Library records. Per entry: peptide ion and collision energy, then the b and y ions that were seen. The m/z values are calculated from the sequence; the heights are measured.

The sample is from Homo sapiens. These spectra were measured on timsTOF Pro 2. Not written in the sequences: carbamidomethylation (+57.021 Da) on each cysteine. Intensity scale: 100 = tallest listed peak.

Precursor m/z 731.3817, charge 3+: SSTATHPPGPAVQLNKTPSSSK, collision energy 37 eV
502.743 51 b11++
505.262 70 y5
545.299 70 y10++
585.263 46 b6
606.309 27 y6
734.404 67 y7
779.368 89 b8
804.441 100 y16++
836.390 17 b9
848.447 38 y8
872.971 44 y17++
959.013 43 y19++
961.531 39 y9
1004.480 33 b11
1053.053 51 y21++
1089.590 39 y10
1103.548 44 b12
1188.658 40 y11

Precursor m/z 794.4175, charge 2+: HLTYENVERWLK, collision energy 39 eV
251.150 100 b2
352.198 65 b3
602.377 67 y4
731.420 27 y5
944.531 17 y7
986.458 50 b8
1073.574 11 y8
1236.637 71 y9
1328.638 42 b10
1337.685 19 y10
1441.722 68 b11
1450.769 65 y11

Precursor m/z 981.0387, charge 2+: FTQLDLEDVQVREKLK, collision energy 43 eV
490.266 22 b4
673.436 100 y5
847.420 69 b7
962.447 65 b8
999.631 35 y8
1114.658 65 y9
1356.785 82 y11
1584.896 71 y13

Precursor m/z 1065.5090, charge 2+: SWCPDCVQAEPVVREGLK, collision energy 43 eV
274.119 61 b2
602.362 52 y5
897.552 11 y8
1026.594 100 y9
1097.631 87 y10
1225.690 88 y11
1484.789 95 y13

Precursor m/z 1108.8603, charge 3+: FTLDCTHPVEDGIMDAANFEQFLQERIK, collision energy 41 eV
531.309 97 y8++
545.341 40 y4
797.423 96 y13++
875.372 76 b7
1061.610 33 y8
1225.605 78 y21++
1294.134 100 y22++

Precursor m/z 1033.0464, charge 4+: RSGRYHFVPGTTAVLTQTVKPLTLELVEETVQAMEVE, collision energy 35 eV
376.171 61 y3
502.265 47 b8++
507.212 65 y4
578.249 36 y5
706.308 56 y6
805.376 39 y7
906.424 100 y8
1035.466 45 y9
1164.509 80 y10
1436.267 47 y26++